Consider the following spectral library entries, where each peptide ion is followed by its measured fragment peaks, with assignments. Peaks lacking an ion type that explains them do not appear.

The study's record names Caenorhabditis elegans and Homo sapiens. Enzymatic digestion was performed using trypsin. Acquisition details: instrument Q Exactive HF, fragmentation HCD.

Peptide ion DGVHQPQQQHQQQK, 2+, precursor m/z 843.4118
- (129.10 77) (y1-H2O+)
- (147.11 91) (y1+)
- (257.13 74) (QQ internal)
- (257.16 50) (y2-H2O+)
- (258.15 111) (y2-NH3+)
- (266.13 472) (HQ internal)
- (275.17 70) (y2+)
- (294.16 69) (GVH internal)
- (381.19 185) (a4+)
- (385.22 90) (y3-H2O+)
- (386.20 114) (y3-NH3+)
- (403.23 54) (y3+)
- (409.18 553) (b4+)
- (422.22 99) (GVHQ internal)
- (514.27 111) (y4-NH3+)
- (519.23 73) (b5-H2O+)
- (520.22 58) (b5-NH3+)
- (531.29 95) (y4+)
- (537.24 656) (b5+)
- (619.30 83) (PQQQH internal)
- (630.81 109) (y10-NH3++)
- (633.80 49) (b11-NH3++)
- (642.30 80) (b11++)
- (651.32 55) (y5-NH3+)
- (668.35 147) (y5+)
- (699.34 97) (y11-NH3++)
- (706.33 84) (b12++)
- (707.86 165) (y11++)
- (747.36 183) (PQQQHQ internal)
- (762.37 61) (b7+)
- (770.36 80) (b13++)
- (779.36 85) (y6-NH3+)
- (785.90 123) (y13++)
- (796.41 66) (y6+)
- (834.90 227) (precursor-NH3++)
- (907.45 53) (y7-NH3+)
- (924.47 60) (y7+)
- (1018.48 64) (b9+)
- (1132.54 187) (y9-NH3+)
- (1149.58 999) (y9+)
- (1155.54 66) (b10+)
- (1260.61 164) (y10-NH3+)
- (1277.64 68) (y10+)
- (1283.58 51) (b11+)
Estimated probability: 99%

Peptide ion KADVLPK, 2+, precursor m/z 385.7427
- (70.07 333) (Imm-P)
- (72.08 351) (Imm-V)
- (84.08 999) (Imm-K-NH3)
- (86.10 192) (Imm-L/I)
- (101.11 77) (a1+)
- (129.10 527) (y1-H2O+)
- (130.09 132) (y1-NH3+)
- (147.11 228) (y1+)
- (183.11 29) (b2-NH3+)
- (226.15 135) (y2-H2O+)
- (244.17 574) (y2+)
- (286.14 121) (ADV internal)
- (298.14 80) (b3-NH3+)
- (315.17 50) (b3+)
- (357.25 38) (y3+)
- (377.23 116) (precursor-NH3++)
- (397.21 91) (b4-NH3+)
- (414.23 50) (b4+)
- (499.32 62) (a5+)
- (510.29 43) (b5-NH3+)
- (527.32 61) (b5+)
- (571.35 32) (y5+)
- (642.38 87) (y6+)
Estimated probability: 99%

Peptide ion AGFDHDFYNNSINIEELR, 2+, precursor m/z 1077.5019
- (158.09 131) (y1-NH3+)
- (173.13 103) (SI-CO internal)
- (175.12 698) (y1+)
- (201.12 97) (SI internal)
- (225.10 108) (DH-CO internal)
- (253.09 556) (DH internal)
- (263.10 100) (FD internal)
- (288.20 771) (y2+)
- (368.12 187) (DHD internal)
- (417.25 255) (y3+)
- (500.23 552) (a5+)
- (528.22 457) (b5+)
- (546.29 284) (y4+)
- (625.23 148) (b6-H2O+)
- (643.25 999) (b6+)
- (659.37 182) (y5+)
- (756.38 112) (y12++)
- (762.33 231) (a7+)
- (773.42 456) (y6+)
- (790.31 454) (b7+)
- (882.43 418) (y14++)
- (953.37 225) (b8+)
- (973.53 280) (y8+)
- (1067.43 129) (b9+)
- (1068.99 479) (precursor-NH3++)
- (1087.59 397) (y9+)
- (1201.62 742) (y10+)
- (1364.69 718) (y11+)
- (1511.75 735) (y12+)
- (1609.73 198) (y13-NH3+)
- (1626.77 838) (y13+)
- (1763.83 144) (y14+)
Estimated probability: 99%